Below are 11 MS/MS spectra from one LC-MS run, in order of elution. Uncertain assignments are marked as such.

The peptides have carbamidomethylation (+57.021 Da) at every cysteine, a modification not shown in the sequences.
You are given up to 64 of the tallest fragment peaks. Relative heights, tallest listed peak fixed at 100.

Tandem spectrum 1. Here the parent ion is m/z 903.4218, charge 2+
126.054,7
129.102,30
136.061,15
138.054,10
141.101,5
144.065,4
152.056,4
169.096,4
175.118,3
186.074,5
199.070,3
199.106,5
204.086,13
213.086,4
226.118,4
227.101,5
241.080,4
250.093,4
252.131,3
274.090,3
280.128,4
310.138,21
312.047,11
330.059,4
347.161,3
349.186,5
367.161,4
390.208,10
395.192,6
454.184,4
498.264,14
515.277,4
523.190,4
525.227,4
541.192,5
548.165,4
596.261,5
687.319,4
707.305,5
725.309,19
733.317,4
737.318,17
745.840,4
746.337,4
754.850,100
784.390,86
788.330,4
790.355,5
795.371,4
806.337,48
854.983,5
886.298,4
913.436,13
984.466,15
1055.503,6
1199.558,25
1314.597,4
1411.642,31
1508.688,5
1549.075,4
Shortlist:
1. EPAPPN[+0.9840]GSAAEPPAEAGSR (99%)
Mass error: +3.5 ppm; Bond coverage: 11 of 18; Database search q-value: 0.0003
Peak assignments: 141.10 (int(PA-CO)) | 169.10 (int(PA)) | 175.12 (y1) | 199.11 (a2) | 213.09 (int(PN[+0.9840])) | 227.10 (b2) | 280.13 (b3-H2O) | 310.14 (int(PPN[+0.9840])) | 367.16 (int(PPN[+0.9840]G)) | 390.21 (y4) | 395.19 (b4) | 525.23 (int(PPN[+0.9840]GSA)) | 733.32 (b8-H2O) | 745.84 (y16-H2O++) | 746.34 (y16-NH3++) | 754.85 (y16++) | 784.39 (y8) | 790.36 (y17++) | 913.44 (y9) | 984.47 (y10) | 1055.50 (y11) | 1199.56 (y13) | 1314.60 (y14) | 1411.64 (y15) | 1508.69 (y16)

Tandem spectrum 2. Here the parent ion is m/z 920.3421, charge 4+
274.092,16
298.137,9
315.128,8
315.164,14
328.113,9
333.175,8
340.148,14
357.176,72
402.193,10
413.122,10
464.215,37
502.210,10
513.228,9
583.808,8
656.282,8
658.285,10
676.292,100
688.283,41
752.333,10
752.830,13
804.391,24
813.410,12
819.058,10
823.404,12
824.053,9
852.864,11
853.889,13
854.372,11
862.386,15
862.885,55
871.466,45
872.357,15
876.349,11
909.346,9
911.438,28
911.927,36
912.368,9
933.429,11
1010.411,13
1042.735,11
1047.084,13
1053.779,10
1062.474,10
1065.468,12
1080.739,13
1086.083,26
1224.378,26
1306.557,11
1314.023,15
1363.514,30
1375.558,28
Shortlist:
1. NLESEGKPEDEGS[+79.9663]T[+79.9663]EDEAKS[+79.9663]DEEEKPDMEGK (40%)
2. NLES[+79.9663]EGKPEDEGS[+79.9663]TEDEAKS[+79.9663]DEEEKPDMEGK (30%)
3. NLES[+79.9663]EGKPEDEGST[+79.9663]EDEAKS[+79.9663]DEEEKPDMEGK (15%)
These differ only in where the modification sits.
Peak assignments for the first candidate: 315.16 (y3-H2O) | 333.18 (y3) | 340.15 (b3-NH3) | 357.18 (b3) | 402.19 (int(SEGK)) | 464.22 (y4) | 658.29 (y6-H2O) | 676.29 (y6) | 688.28 (y12-H3PO4++) | 752.33 (y13-H3PO4++) | 752.83 (y13-H3PO4++ isotope) | 804.39 (y7) | 933.43 (y8) | 1062.47 (y9) | 1306.56 (y11) | 1375.56 (y12-H3PO4)

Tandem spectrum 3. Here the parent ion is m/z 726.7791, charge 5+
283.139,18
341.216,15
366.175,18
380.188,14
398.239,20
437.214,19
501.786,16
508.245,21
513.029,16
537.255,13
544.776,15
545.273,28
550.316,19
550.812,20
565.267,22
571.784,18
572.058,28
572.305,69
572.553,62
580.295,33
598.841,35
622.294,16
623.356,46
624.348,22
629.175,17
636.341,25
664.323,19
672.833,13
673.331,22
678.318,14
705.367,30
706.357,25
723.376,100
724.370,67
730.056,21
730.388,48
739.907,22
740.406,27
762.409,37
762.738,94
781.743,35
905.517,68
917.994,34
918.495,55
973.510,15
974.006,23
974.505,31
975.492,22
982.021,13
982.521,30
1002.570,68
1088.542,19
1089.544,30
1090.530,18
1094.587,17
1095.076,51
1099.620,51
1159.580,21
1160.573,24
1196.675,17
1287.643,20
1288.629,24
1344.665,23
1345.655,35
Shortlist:
1. KPQGPQSPPGNAQGPPQQGGNKPQGPPPPGKPQGPPK isolated at M+1 (30%)
2. KPQGPQSPPGNAQGPPQQGGN[+0.9840]KPQGPPPPGKPQGPPK (30%)
3. KPQGPQSPPGNAQGPPQQ[+0.9840]GGNKPQGPPPPGKPQGPPK (10%)
4. KPQGPQSPPGNAQGPPQ[+0.9840]QGGNKPQGPPPPGKPQGPPK (5%)
Peak assignments for the first candidate: 283.14 (int(PQG)) | 341.22 (y3) | 366.18 (int(PPGN)) | 398.24 (y4) | 437.21 (int(PPGNA)) | 501.79 (y10++) | 544.78 (b11++) | 545.27 (b11++ isotope) | 550.32 (y11++) | 550.81 (y11++ isotope) | 565.27 (int(PPGNAQ)) | 571.78 (b12-NH3++) | 580.30 (b12++) | 598.84 (y12++) | 623.36 (y6) | 636.34 (b6) | 664.32 (b14-NH3++) | 672.83 (b14++) | 673.33 (b14++ isotope) | 705.37 (b7-H2O) | 706.36 (b7-NH3) | 723.38 (b7) | 730.06 (y22+++) | 730.39 (y22+++ isotope) | 739.91 (y15++) | 740.41 (y15++ isotope) | 762.41 (y23+++) | 762.74 (y23+++ isotope) | 905.52 (y9) | 917.99 (y19++) | 918.50 (y19++ isotope) | 973.51 (y20-NH3++) | 974.01 (y20-NH3++ isotope) | 974.51 (b10) | 982.02 (y20++) | 982.52 (y20++ isotope) | 1002.57 (y10) | 1088.54 (b11) | 1089.54 (b11 isotope) | 1094.59 (y22++) | 1099.62 (y11) | 1159.58 (b12) | 1196.68 (y12) | 1287.64 (b13) | 1344.67 (b14)

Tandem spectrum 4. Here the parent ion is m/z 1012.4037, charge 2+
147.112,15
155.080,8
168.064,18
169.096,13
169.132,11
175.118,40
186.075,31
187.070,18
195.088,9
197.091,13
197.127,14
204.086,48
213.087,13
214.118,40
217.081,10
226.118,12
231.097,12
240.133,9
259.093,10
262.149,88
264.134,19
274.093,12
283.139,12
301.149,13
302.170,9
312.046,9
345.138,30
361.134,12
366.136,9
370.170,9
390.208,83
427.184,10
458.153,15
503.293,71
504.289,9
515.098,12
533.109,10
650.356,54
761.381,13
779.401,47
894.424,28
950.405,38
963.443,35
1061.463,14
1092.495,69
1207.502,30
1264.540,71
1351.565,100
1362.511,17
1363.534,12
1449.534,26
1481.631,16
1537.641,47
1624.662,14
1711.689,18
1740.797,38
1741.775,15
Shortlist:
1. VNSSGESGDES[+79.9663]DEFLQSR isolated at M+1 (99%)
Bond coverage: 11 of 17; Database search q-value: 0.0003
Peak assignments: 175.12 (y1) | 187.07 (int(GE)) | 197.09 (b2-NH3) | 214.12 (b2) | 217.08 (int(ES)) | 262.15 (y2) | 283.14 (b3-H2O) | 301.15 (b3) | 361.13 (int(SSGE)) | 370.17 (b4-H2O) | 390.21 (y3) | 427.18 (b5-H2O) | 503.29 (y4) | 650.36 (y5) | 761.38 (y6-H2O) | 779.40 (y6) | 894.42 (y7) | 963.44 (y8-H3PO4) | 1092.50 (y9-H3PO4) | 1207.50 (y10-H3PO4) | 1264.54 (y11-H3PO4) | 1351.57 (y12-H3PO4) | 1362.51 (y11) | 1449.53 (y12) | 1537.64 (y14-H3PO4) | 1624.66 (y15-H3PO4) | 1711.69 (y16-H3PO4)

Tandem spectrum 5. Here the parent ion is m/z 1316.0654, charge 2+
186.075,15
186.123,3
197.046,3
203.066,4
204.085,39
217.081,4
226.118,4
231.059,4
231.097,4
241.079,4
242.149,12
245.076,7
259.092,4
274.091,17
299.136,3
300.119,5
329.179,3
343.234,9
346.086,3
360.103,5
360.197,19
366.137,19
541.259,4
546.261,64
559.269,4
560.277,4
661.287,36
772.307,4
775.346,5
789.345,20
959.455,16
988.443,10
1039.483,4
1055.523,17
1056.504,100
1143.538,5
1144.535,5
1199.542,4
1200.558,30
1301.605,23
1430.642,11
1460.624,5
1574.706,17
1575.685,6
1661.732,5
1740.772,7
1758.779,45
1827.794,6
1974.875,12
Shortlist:
1. LQSTEFS[+79.9663]PSGSETGSPGLQN[+0.9840]GEGQR (90%)
Mass error: +1.1 ppm; Bond coverage: 16 of 24
Peak assignments: 217.08 (int(SE)) | 231.10 (int(TE)) | 242.15 (b2) | 299.14 (int(GSPG)) | 329.18 (b3) | 360.20 (y3) | 541.26 (b5-H2O) | 546.26 (y5) | 559.27 (b5) | 661.29 (y6) | 789.35 (y7) | 959.46 (y9) | 1039.48 (y10-NH3) | 1056.50 (y10) | 1143.54 (y11) | 1144.54 (y11 isotope) | 1200.56 (y12) | 1301.61 (y13) | 1430.64 (y14) | 1574.71 (y16) | 1661.73 (y17) | 1740.77 (y18-H2O) | 1758.78 (y18) | 1827.79 (y19-H3PO4) | 1974.88 (y20-H3PO4)

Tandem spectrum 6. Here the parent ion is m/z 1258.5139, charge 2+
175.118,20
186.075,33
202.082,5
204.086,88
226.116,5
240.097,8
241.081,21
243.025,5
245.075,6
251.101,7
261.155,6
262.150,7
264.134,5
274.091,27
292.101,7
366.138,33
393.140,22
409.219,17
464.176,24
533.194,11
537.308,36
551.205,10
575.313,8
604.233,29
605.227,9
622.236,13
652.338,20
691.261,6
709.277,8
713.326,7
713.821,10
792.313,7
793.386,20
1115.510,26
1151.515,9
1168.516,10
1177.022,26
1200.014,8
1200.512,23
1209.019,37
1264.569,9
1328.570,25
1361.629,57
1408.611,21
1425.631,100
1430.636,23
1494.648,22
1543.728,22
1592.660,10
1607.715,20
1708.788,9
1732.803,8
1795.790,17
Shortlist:
1. DYNASASTIS[+79.9663]PPSSM[+15.9949]EEDKFSR isolated at M+1 (90%)
2. DYNASASTIS[+79.9663]PP[+15.9949]SSMEEDKFSR isolated at M+1 (5%)
These differ only in where the modification sits.
Bond coverage: 13 of 21; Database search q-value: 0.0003
Peak assignments for the first candidate: 175.12 (y1) | 245.08 (int(ED)) | 251.10 (a2) | 262.15 (y2) | 393.14 (b3) | 409.22 (y3) | 464.18 (b4) | 533.19 (b5-H2O) | 537.31 (y4) | 551.21 (b5) | 604.23 (b6-H2O) | 605.23 (b6-NH3) | 622.24 (b6) | 652.34 (y5) | 691.26 (b7-H2O) | 709.28 (b7) | 713.33 (y12++) | 792.31 (b8-H2O) | 1151.52 (y21-H3PO4++) | 1200.51 (y21++) | 1209.02 (precursor-H3PO4++) | 1264.57 (y11-CH4SO) | 1328.57 (y11) | 1361.63 (y12-CH4SO) | 1408.61 (y12-NH3) | 1425.63 (y12) | 1494.65 (y13-H3PO4) | 1607.72 (y14-H3PO4) | 1708.79 (y15-H3PO4) | 1795.79 (y16-H3PO4)

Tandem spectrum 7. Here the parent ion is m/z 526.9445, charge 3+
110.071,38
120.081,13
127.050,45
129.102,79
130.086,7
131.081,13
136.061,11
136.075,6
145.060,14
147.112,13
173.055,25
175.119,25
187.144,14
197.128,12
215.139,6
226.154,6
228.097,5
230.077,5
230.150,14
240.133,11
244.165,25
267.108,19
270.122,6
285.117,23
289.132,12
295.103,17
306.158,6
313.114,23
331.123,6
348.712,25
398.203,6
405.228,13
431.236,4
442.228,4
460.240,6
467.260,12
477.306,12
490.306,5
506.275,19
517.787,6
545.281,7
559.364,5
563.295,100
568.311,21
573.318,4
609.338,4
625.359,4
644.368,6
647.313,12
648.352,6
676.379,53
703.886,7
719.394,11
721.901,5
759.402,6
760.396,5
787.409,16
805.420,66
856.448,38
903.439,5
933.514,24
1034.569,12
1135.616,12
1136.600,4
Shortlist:
1. GDGTITTKELGTVMR (99%)
Mass error: +2.1 ppm; Bond coverage: 13 of 14; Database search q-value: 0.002; Cleavage: one end was not made by the enzyme
Peak assignments: 145.06 (a2) | 173.06 (b2) | 175.12 (y1) | 187.14 (int(TI-CO)) | 197.13 (int(TI-H2O)) | 215.14 (int(TI)) | 230.08 (b3) | 230.15 (int(TK)) | 289.13 (y2-NH3) | 306.16 (y2) | 313.11 (b4-H2O) | 331.12 (b4) | 405.23 (y3) | 460.24 (int(TTKE)) | 467.26 (y8++) | 506.28 (y4) | 517.79 (y9++) | 545.28 (y5-H2O) | 563.30 (y5) | 568.31 (y10++) | 676.38 (y6) | 703.89 (y13++) | 787.41 (y7-H2O) | 805.42 (y7) | 903.44 (b9) | 933.51 (y8) | 1034.57 (y9) | 1135.62 (y10)

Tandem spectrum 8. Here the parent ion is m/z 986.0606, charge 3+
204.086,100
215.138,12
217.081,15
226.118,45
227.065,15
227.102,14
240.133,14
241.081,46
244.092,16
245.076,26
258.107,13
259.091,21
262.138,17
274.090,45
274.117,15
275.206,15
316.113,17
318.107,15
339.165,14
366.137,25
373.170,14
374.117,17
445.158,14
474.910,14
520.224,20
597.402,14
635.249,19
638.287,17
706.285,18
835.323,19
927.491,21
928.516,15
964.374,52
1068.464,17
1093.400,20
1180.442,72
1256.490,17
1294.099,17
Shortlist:
1. AEEDMDEAIEKGEAEQSEEEADEEDK isolated at M+1 (85%)
Bond coverage: 10 of 25; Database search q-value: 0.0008
Peak assignments: 258.11 (int(GEA)) | 262.14 (y2) | 316.11 (int(DEA)) | 373.17 (y3-H2O) | 374.12 (int(EED)) | 445.16 (b4) | 520.22 (y4) | 635.25 (y5) | 706.29 (y6) | 835.32 (y7) | 964.37 (y8) | 1068.46 (y19++) | 1093.40 (y9) | 1180.44 (y10)

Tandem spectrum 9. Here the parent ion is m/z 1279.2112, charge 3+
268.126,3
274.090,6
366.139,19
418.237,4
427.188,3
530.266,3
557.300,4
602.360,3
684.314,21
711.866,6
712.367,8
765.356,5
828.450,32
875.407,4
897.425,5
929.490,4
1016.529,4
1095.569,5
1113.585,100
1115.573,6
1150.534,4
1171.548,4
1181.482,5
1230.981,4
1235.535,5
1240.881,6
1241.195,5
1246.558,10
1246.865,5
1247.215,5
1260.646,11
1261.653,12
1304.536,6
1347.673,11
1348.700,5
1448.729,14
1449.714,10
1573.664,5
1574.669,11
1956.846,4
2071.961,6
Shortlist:
1. GFADSLEQTNHEKDS[+79.9663]ESSNDDTSFPSTPEAIKDR isolated at M+1 (20%)
2. GFADSLEQTNHEKDSESS[+79.9663]NDDTSFPSTPEAIKDR isolated at M+1 (20%)
3. GFADSLEQTNHEKDSES[+79.9663]SNDDTSFPSTPEAIKDR isolated at M+1 (20%)
4. GFADS[+79.9663]LEQTNHEKDSESSNDDTSFPSTPEAIKDR isolated at M+1 (10%)
These differ only in where the modification sits.
Peak assignments for the first candidate: 418.24 (y3) | 557.30 (y10++) | 602.36 (y5) | 828.45 (y7) | 929.49 (y8) | 1016.53 (y9) | 1095.57 (y10-H2O) | 1113.59 (y10) | 1260.65 (y11) | 1261.65 (y11 isotope) | 1347.67 (y12) | 1448.73 (y13) | 1573.66 (y28-H3PO4++)

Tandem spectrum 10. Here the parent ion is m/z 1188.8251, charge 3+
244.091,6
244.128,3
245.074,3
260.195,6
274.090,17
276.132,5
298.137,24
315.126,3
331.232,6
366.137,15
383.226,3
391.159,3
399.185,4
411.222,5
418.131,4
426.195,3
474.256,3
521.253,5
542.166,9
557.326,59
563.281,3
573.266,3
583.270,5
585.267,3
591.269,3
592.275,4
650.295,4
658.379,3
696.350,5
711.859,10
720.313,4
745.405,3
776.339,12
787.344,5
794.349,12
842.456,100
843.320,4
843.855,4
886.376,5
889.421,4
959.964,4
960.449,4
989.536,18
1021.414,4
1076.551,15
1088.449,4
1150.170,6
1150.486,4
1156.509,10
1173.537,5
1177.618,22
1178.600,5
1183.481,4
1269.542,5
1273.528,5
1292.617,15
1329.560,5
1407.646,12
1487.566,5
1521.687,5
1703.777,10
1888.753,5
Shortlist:
1. GFADSLEQTN[+0.9840]HEKDS[+79.9663]ESSNDDTSFPSTPEAIK (25%)
2. GFADSLEQTNHEKDS[+79.9663]ESSNDDTSFPSTPEAIK isolated at M+1 (20%)
3. GFADSLEQTNHEKDSES[+79.9663]SNDDTSFPSTPEAIK isolated at M+1 (15%)
4. GFADSLEQTNHEKDSESS[+79.9663]NDDTSFPSTPEAIK isolated at M+1 (15%)
Peak assignments for the first candidate: 244.13 (int(KD)) | 260.20 (y2) | 276.13 (b3) | 298.14 (int(PEA)) | 331.23 (y3) | 391.16 (b4) | 399.19 (int(TPEA)) | 411.22 (int(PEAI)) | 557.33 (y5) | 563.28 (a6) | 573.27 (b6-H2O) | 583.27 (int(PSTPEA)) | 591.27 (b6) | 658.38 (y6) | 720.31 (b7) | 745.41 (y7) | 787.34 (b14++) | 842.46 (y8) | 886.38 (b16-H3PO4++) | 989.54 (y9) | 1076.55 (y10) | 1177.62 (y11) | 1183.48 (b11-H2O) | 1292.62 (y12) | 1407.65 (y13) | 1521.69 (y14)

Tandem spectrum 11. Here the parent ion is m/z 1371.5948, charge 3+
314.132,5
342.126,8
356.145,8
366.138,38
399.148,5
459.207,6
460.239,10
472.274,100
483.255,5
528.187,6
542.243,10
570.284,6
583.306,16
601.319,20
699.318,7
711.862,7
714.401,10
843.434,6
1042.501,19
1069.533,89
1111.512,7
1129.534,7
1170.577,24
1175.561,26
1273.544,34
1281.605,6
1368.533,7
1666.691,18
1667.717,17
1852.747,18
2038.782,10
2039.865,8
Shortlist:
1. ETEVTKGPAESPDEGITTT[+79.9663]EGEGECEQTPEELEPVEK isolated at M+1 (20%)
2. ETEVTKGPAESPDEGIT[+79.9663]TTEGEGECEQTPEELEPVEK isolated at M+1 (20%)
3. ETEVTKGPAESPDEGITT[+79.9663]TEGEGECEQTPEELEPVEK isolated at M+1 (20%)
4. ETEVTKGPAES[+79.9663]PDEGITTTEGEGECEQTPEELEPVEK isolated at M+1 (20%)
These differ only in where the modification sits.
Peak assignments for the first candidate: 314.13 (int(ESP)) | 342.13 (b3-H2O) | 356.15 (int(PEE)) | 399.15 (int(PDEG)) | 459.21 (b4) | 472.27 (y4) | 542.24 (b5-H2O) | 583.31 (y5-H2O) | 601.32 (y5) | 714.40 (y6) | 843.43 (y7) | 1042.50 (b10) | 1069.53 (y9) | 1111.51 (b11-H2O) | 1129.53 (b11) | 1170.58 (y10) | 1281.61 (y11-NH3)

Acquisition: The study covers Macaca mulatta and Rattus norvegicus. Conditions of this sample: material: dorsolateral prefrontal cortex; time: 19.5 years of age; age group: aged, low tau phosphorylation; extract: heat-stable fraction, TiO2 phosphopeptide enrichment. Digestion was done with trypsin. Acquisition was done on Q Exactive.